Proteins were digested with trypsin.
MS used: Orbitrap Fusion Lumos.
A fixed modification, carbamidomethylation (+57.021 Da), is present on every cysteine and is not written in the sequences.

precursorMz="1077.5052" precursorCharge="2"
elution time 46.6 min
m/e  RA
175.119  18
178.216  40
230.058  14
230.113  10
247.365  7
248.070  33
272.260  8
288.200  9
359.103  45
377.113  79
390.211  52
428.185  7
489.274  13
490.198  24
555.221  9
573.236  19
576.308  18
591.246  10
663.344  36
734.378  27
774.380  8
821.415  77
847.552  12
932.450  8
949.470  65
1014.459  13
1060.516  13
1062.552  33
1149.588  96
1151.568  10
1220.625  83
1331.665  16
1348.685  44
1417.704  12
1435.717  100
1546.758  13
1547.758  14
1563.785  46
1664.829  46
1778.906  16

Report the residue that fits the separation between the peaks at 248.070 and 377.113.
The interval measures 129.043 and matches glutamate (E), residue mass 129.043.

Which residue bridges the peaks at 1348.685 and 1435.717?
It works out to 87.032, which fits serine (S) (residue mass 87.032).

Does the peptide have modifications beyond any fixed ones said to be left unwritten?
Nope.

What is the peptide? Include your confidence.
CSELTQSQASLQSASSVGSAR
Match confidence: 0.99

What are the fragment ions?
1435.717 y15 | 1149.588 y12 | 1220.625 y13 | 377.113 b3 | 821.415 y9 | 949.470 y10 | 390.211 y4 | 1563.785 y16 | 1664.829 y17 | 359.103 b3-H2O | 1348.685 y14 | 663.344 y7 | 248.070 b2 | 1062.552 y11 | 734.378 y8 | 490.198 b4 | 573.236 b5-H2O | 576.308 y6 | 175.119 y1 | 1331.665 y14-NH3 | 1547.758 y16-NH3 iso1 | 230.058 b2-H2O | 489.274 y5 | 1546.758 y16-NH3 | 1417.704 y15-H2O | 230.113 internal-TQ | 591.246 b5 | 932.450 y10-NH3

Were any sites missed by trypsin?
No missed cleavages.

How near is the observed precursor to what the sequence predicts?
Theoretical m/z 1077.5082; mass error -2.8 ppm.

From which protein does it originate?
ATP-binding cassette sub-family A member 2 (ABCA2, Q9BZC7), residues 1362 to 1382.